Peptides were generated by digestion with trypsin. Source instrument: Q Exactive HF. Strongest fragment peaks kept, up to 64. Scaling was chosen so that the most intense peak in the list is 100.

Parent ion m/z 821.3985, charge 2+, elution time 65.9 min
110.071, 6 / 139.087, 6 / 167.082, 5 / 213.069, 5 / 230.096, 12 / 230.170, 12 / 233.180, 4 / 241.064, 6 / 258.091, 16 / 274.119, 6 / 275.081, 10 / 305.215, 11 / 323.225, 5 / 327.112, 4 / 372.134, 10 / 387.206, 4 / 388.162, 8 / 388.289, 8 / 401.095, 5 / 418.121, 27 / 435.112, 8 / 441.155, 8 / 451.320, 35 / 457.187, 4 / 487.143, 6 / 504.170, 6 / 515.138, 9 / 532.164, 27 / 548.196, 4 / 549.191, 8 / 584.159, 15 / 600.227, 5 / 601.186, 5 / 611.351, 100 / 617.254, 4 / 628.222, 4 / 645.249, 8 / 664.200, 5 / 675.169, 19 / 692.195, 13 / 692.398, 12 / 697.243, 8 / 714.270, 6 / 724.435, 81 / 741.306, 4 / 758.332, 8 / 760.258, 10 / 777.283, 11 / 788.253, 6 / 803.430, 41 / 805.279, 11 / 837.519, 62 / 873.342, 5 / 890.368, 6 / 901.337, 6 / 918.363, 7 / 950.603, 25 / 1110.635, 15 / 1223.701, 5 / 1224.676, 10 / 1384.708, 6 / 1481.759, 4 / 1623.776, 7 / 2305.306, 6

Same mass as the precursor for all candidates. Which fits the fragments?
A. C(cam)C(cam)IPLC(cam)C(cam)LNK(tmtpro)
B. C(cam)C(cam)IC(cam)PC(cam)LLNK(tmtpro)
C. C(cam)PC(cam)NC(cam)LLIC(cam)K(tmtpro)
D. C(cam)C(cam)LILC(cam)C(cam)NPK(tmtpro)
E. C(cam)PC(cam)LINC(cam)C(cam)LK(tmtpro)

C
b and y ions that find a matching peak: 2 for A, 2 for B, 15 for C, 2 for D and 9 for E.

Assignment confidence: very strong
Marked peaks:
230.10 a2
258.09 b2
275.08 internal-C(cam)N
305.22 tag ion
372.13 internal-PC(cam)N
387.21 internal-C(cam)LL
388.16 internal-NC(cam)L
418.12 b3
435.11 internal-C(cam)NC(cam)
451.32 y1
504.17 a4
515.14 b4-NH3
532.16 b4
548.20 internal-C(cam)NC(cam)L
611.35 y2
645.25 internal-PC(cam)NC(cam)L
664.20 a5
675.17 b5-NH3
692.20 b5
724.44 y3
758.33 internal-PC(cam)NC(cam)LL
777.28 a6
788.25 b6-NH3
805.28 b6
837.52 y4
890.37 a7
901.34 b7-NH3
918.36 b7
950.60 y5
1110.64 y6
1224.68 y7
1384.71 y8
1481.76 y9